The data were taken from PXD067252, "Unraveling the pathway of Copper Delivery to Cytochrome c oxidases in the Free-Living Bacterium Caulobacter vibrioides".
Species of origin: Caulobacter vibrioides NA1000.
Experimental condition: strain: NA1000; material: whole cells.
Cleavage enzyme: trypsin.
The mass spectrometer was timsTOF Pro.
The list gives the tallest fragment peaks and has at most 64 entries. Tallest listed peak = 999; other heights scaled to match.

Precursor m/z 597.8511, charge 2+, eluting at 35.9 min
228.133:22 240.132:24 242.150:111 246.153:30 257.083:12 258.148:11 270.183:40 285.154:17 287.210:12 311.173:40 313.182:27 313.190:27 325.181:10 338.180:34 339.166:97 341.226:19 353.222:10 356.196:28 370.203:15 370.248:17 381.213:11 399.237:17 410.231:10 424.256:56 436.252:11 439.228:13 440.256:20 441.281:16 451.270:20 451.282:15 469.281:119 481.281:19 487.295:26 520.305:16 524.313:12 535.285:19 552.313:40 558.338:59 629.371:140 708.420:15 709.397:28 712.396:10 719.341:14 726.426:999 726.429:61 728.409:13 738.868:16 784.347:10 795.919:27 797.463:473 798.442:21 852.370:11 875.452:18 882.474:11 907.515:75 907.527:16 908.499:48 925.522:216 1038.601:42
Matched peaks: y2 (246.15), y4 (487.30), y5 (558.34), y6 (629.37), y7 (726.43), y8 (797.46), y8++ (399.24), y9 (925.52), y10 (1038.60), b3 (270.18), b5 (469.28), y7-NH3 (709.40), y9-NH3 (908.50), b4-NH3 (381.21), b5-H2O (451.27), a5 (441.28), internal APA (240.13), internal LQ (242.15), internal APAA (311.17), internal LQA (313.19), internal PAAQL (481.28), internal PAAQLA (552.31)
Proposed peptide: GVLQAPAAQLAR
Assignment confidence: 99%
Other possibilities: none in contention
PTMs: none
Mass error: -0.3 ppm
Intensity explained: 76%
Cleavages seen: 8 of 11
Source protein: Large ribosomal subunit protein uL10 (rplJ, B8GZW1)
Taxon: Caulobacter vibrioides
Order not fixed by the main ion series: G1-V2, Q9-L10, A11-R12